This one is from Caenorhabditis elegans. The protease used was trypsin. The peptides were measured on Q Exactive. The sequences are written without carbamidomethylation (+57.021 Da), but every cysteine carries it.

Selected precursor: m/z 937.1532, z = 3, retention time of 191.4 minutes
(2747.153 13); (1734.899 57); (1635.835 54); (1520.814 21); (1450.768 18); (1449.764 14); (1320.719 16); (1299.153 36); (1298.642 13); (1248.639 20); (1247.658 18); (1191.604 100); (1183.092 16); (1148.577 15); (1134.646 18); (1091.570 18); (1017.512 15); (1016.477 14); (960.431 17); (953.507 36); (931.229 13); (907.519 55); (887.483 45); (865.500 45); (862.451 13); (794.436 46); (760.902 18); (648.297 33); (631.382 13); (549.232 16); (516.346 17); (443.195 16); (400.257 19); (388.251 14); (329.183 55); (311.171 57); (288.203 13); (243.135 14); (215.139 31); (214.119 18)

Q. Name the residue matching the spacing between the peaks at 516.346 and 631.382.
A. With a residue mass of 115.027, aspartate (D) matches the gap of 115.036.

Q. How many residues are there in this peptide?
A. 24 residues long.

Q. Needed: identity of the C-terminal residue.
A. K = lysine.

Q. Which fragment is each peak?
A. 388.251 y3, 516.346 y4, 631.382 y5, 794.436 y6, 907.519 y7, 1134.646 y9, 1320.719 y10, 1449.764 y11, 1520.814 y12, 760.902 y12++, 1635.835 y13, 1734.899 y14, 1191.604 y20++, 215.139 b2, 329.183 b3, 1183.092 y20-NH3++, 311.171 b3-H2O, 214.119 internal-NV, 1450.768 y11 13C

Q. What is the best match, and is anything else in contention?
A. LTNVSDFQAVVDAEWNILYDKLQK
Confidence in the match: 99%

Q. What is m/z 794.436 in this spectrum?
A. The ion at m/z 794.436 is y6, corresponding to the last 6 residues (YDKLQK), charge 1+.

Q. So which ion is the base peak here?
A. Ion y20++ is the peak at m/z 1191.604: the last 20 residues (SDFQAVVDAEWNILYDKLQK), charge 2+.